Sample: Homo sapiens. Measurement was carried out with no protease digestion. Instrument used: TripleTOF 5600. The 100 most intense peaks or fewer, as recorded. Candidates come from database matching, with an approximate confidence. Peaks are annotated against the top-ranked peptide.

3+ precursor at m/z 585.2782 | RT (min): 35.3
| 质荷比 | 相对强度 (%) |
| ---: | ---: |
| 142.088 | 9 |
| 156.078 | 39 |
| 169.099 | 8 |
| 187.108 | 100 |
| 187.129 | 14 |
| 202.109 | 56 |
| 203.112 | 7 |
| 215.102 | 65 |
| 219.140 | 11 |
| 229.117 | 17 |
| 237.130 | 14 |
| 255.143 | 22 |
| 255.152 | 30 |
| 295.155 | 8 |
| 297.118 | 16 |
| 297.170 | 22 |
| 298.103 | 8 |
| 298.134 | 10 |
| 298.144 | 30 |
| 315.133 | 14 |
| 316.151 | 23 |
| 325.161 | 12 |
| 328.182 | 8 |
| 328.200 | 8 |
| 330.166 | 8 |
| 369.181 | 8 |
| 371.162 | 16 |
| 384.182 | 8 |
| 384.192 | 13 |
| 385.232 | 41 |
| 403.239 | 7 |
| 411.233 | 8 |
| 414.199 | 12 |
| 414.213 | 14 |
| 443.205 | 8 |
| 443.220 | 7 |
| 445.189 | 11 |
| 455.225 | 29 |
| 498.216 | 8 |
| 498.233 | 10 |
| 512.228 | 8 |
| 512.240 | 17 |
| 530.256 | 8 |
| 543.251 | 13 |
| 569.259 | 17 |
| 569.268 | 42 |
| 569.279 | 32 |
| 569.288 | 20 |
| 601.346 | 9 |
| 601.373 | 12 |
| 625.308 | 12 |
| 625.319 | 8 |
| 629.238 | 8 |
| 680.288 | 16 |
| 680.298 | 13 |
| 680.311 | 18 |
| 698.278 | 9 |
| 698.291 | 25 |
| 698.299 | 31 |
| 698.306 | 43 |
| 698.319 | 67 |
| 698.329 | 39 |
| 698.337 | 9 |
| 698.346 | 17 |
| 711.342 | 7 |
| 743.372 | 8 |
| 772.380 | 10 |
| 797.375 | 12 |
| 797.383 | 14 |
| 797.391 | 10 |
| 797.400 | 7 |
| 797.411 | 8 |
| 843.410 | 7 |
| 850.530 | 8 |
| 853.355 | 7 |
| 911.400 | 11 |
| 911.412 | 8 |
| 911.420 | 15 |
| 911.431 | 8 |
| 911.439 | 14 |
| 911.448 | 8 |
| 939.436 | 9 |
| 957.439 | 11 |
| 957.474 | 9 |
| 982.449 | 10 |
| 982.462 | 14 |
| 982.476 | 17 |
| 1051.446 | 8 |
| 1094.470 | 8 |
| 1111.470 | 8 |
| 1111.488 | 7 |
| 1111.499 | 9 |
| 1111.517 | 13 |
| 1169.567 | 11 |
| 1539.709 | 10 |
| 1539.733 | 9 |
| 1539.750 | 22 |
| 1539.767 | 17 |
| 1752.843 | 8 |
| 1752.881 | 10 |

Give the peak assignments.
156.078 -> y1 +H; 255.143 -> y2 +V; 384.192 -> y3 +E; 455.225 -> y4 +A; 569.268 -> y5 +N; 698.306 -> y6 +E; 797.375 -> y7 +V; 911.420 -> y8 +N; 982.462 -> y9 +A; 1111.499 -> y10 +E; 1539.733 -> y14; 215.102 -> b2 +DV; 328.182 -> b3 +I; 443.220 -> b4 +D; 530.256 -> b5 +S; 772.380 -> b7 +IE; 843.410 -> b8 +A; 957.439 -> b9 +N; 237.130 -> y2-H2O; 680.298 -> y6-H2O; 1094.470 -> y10-NH3; 512.240 -> b5-H2O; 625.319 -> b6-H2O; 939.436 -> b9-H2O; 187.108 -> a2; 297.118 -> EAN-H2O internal; 298.144 -> IDS-H2O internal; 315.133 -> EAN internal; 316.151 -> IDS internal; 330.166 -> SIE internal; 414.199 -> EANV internal; 445.189 -> DSIE internal

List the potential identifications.
#1 DVIDSIEANVENAEVH, almost certain, 99%

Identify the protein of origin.
Syntaxin-7 (STX7, O15400), residues 201 to 216.

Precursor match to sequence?
Error in ppm: -2.2 (calculated m/z 585.2795).

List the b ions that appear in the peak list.
b2, b3, b4, b5, b7, b8 and b9.

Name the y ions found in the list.
y1, y2, y3, y4, y5, y6, y7, y8, y9, y10 and y14.